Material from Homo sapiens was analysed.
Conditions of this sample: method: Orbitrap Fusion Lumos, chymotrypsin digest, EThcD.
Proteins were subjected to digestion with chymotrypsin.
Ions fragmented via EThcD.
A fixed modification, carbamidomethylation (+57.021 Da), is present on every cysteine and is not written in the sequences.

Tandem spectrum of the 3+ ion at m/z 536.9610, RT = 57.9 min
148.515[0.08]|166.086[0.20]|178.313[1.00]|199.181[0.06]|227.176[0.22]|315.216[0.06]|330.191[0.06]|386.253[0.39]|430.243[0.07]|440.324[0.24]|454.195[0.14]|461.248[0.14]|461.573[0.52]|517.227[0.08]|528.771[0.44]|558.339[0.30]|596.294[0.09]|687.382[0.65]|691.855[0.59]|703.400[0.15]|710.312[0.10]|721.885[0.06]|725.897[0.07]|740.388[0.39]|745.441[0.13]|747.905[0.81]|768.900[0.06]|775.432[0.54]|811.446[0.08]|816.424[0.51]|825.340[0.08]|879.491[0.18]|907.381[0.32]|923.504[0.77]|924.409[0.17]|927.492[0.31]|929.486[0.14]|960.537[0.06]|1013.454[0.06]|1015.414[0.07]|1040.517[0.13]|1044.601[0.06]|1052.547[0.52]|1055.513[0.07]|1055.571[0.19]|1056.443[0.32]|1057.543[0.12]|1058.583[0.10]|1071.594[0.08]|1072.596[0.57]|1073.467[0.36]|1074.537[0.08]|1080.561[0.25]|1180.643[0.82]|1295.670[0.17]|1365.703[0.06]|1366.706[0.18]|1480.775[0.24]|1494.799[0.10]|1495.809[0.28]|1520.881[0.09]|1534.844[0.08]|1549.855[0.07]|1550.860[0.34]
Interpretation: LLPVCPPEEKDAKL
Conf.: confident, 99%
Alternatives: n/a
Molecular formula: C72H121N17O22S
Calculated mass: 1607.8593 Da
Mass error: +1.2 ppm
Explained intensity: 47%
Protein's organism: Homo sapiens
Precursor neutral mass: 1607.861 Da
Residues the ladder does not order: P3-V4, C5-P7
Ions assigned:
199.18 a2
227.18 b2
315.22 z3
430.24 z4
440.32 c4
461.57 y12^3+
558.34 z5
687.38 z6
691.86 y12^2+
703.40 y6
740.39 z13^2+
747.91 c13^2+
816.42 z7
923.50 c8
1052.55 c9
1180.64 c10
1295.67 c11
1365.70 c12-1
1366.71 c12
1480.78 z13+1
1494.80 c13